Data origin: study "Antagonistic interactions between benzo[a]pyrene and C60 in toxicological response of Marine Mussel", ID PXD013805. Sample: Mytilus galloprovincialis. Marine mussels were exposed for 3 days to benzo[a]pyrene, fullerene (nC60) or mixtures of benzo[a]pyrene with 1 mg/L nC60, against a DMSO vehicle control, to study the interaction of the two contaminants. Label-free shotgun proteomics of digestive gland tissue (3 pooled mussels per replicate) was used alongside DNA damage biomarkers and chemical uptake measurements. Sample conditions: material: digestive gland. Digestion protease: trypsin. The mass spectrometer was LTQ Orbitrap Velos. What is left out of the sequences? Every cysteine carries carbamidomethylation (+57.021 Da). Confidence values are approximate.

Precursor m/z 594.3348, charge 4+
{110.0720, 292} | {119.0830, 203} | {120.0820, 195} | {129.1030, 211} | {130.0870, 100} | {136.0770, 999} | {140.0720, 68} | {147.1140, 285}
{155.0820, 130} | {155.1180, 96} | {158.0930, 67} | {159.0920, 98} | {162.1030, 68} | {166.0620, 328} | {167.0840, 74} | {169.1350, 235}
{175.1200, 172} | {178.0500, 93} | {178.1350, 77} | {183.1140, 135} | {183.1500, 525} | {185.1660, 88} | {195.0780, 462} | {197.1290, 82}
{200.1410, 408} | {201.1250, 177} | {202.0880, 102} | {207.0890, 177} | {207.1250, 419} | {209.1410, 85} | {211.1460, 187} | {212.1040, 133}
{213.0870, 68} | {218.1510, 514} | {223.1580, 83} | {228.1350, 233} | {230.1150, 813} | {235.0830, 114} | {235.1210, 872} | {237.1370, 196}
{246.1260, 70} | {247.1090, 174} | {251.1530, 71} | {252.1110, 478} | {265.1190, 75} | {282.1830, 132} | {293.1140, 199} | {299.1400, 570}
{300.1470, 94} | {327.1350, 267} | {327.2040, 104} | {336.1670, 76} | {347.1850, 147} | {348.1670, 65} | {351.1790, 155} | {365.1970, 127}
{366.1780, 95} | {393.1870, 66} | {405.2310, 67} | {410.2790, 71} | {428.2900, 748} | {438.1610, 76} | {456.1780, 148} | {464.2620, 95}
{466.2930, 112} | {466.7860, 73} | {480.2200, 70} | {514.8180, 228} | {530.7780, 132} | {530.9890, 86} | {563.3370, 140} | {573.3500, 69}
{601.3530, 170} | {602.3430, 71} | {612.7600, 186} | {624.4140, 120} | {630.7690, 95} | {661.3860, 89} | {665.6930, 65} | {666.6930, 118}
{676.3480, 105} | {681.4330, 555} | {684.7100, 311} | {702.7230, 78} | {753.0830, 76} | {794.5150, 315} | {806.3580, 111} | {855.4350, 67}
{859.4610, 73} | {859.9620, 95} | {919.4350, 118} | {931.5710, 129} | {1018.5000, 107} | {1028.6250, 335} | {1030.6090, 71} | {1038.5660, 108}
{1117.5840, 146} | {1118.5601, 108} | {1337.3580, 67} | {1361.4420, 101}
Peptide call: TQYYEVHNIVVPHIGPVPIAK (confidence 99%)
PTMs: none
Chemical formula: C112H172N28O29
Explained intensity: 42%
Backbone bonds with an ion: 11 of 20
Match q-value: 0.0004
From protein: phosphoenolpyruvate carboxykinase (GTP) (MGAL_10B018446, A0A8B6CG53)
Neutral mass: 2373.310 Da
Annotated peaks: 110.0720 [H immonium] | 129.1030 [y1-H2O] | 130.0870 [y1-NH3] | 136.0770 [Y immonium] | 147.1140 [y1] | 200.1410 [y2-H2O] | 201.1250 [y2-NH3] | 212.1040 [b2-H2O] | 213.0870 [b2-NH3] | 218.1510 [y2] | 230.1150 [b2] | 282.1830 [int PIA] | 327.2040 [int NIV] | 348.1670 [int EVH-H2O] | 351.1790 [int VHN] | 365.1970 [int HNI] | 366.1780 [int EVH] | 410.2790 [y4-H2O] | 428.2900 [y4] | 456.1780 [int YYE] | 464.2620 [int VHNI] | 466.2930 [y9++] | 480.2200 [int EVHN] | 514.8180 [y10++] | 530.9890 [y15+++] | 601.3530 [int PHIGPV] | 624.4140 [y6] | 661.3860 [y18+++] | 681.4330 [y7] | 794.5150 [y8] | 931.5710 [y9] | 1028.6250 [y10]